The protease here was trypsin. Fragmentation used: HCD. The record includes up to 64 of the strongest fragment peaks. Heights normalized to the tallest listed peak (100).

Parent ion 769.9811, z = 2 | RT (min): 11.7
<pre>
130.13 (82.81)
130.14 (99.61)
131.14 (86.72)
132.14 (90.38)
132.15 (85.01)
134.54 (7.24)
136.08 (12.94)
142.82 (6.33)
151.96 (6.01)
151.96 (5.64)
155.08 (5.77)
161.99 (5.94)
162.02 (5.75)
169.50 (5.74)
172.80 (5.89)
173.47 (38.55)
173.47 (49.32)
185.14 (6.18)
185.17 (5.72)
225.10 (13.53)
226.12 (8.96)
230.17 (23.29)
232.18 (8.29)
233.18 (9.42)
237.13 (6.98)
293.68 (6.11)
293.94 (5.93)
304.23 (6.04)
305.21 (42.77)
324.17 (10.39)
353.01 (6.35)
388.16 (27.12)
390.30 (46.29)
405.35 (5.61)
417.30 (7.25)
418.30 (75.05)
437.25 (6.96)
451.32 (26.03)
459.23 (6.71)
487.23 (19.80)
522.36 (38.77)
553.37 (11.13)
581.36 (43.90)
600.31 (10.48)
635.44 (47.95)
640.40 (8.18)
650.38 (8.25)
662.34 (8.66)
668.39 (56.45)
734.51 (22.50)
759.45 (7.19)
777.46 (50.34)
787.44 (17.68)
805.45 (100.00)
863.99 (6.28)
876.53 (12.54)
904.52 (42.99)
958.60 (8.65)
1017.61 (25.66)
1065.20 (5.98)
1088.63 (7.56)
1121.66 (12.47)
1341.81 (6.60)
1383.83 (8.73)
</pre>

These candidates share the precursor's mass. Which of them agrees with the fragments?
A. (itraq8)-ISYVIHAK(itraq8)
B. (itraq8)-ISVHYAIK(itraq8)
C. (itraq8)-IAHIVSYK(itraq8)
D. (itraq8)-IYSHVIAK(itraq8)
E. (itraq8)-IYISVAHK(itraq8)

It's D: (itraq8)-IYSHVIAK(itraq8). Matching b and y ions: 7 for A, 6 for B, 4 for C, 13 for D and 6 for E.

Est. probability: 99%
Labelled peaks: imm(Y) at 136.08, cleaved tag at 305.21, internal SHV at 324.17, internal YSH at 388.16, a1 at 390.30, b1 at 418.30, internal SHVI at 437.25, y1 at 451.32, internal YSHV at 487.23, y2 at 522.36, a2 at 553.37, b2 at 581.36, y3 at 635.44, a3 at 640.40, b3-H2O at 650.38, b3 at 668.39, y4 at 734.51, a4 at 777.46, b4-H2O at 787.44, b4 at 805.45, a5 at 876.53, b5 at 904.52, y6 at 958.60, b6 at 1017.61, b7 at 1088.63, y7 at 1121.66